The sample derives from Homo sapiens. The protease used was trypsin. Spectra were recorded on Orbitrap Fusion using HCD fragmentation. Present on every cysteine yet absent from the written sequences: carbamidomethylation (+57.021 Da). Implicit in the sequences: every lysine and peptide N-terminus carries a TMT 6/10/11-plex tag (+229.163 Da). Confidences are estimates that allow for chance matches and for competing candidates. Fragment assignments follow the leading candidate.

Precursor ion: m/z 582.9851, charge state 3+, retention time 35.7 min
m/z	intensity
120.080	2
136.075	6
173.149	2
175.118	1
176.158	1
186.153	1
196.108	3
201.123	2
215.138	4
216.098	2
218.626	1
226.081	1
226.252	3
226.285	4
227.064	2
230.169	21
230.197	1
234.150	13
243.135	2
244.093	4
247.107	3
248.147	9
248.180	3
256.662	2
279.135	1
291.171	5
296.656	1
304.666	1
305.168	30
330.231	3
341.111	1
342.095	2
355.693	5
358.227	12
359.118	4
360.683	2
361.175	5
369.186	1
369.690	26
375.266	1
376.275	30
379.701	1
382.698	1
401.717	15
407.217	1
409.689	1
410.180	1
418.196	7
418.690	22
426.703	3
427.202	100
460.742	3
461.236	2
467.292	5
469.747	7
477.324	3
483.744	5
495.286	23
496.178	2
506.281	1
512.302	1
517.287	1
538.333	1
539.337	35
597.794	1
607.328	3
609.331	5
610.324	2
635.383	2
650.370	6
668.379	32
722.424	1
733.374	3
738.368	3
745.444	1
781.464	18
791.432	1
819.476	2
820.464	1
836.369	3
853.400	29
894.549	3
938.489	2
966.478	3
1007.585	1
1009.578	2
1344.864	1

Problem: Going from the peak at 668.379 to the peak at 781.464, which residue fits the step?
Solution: A residue mass of 113.084, that of leucine or isoleucine (L/I), matches the observed gap of 113.085.

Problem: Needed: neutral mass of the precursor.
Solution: By the relation M = (m/z − 1.00728) × 3, M is 1745.933 Da.

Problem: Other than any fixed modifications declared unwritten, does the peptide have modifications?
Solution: No.

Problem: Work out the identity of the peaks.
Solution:
* 376.275 = y1 +K
* 539.337 = y2 +Y
* 668.379 = y3 +E
* 781.464 = y4 +L
* 894.549 = y5 +I
* 1009.578 = y6 +D
* 358.227 = b1 +Q
* 495.286 = b2 +H
* 248.147 = b2++
* 609.331 = b3 +N
* 305.168 = b3++
* 738.368 = b4 +E
* 369.690 = b4++
* 853.400 = b5 +D
* 427.202 = b5++
* 966.478 = b6 +I
* 483.744 = b6++
* 650.370 = y3-H2O
* 296.656 = b3-NH3++
* 360.683 = b4-H2O++
* 361.175 = b4-NH3++
* 836.369 = b5-NH3
* 418.196 = b5-H2O++
* 418.690 = b5-NH3++
* 330.231 = a1
* 467.292 = a2
* 938.489 = a6
* 215.138 = LE-CO internal
* 216.098 = NE-CO internal
* 226.081 = NE-H2O internal
* 243.135 = LE internal
* 244.093 = NE internal
* 341.111 = NED-H2O internal
* 359.118 = NED internal
* 496.178 = HNED internal
* 136.075 = immonium Y
* 230.169 = whole tag

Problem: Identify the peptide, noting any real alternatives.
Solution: QHNEDILEYK (very strong)

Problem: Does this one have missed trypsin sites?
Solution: There are none.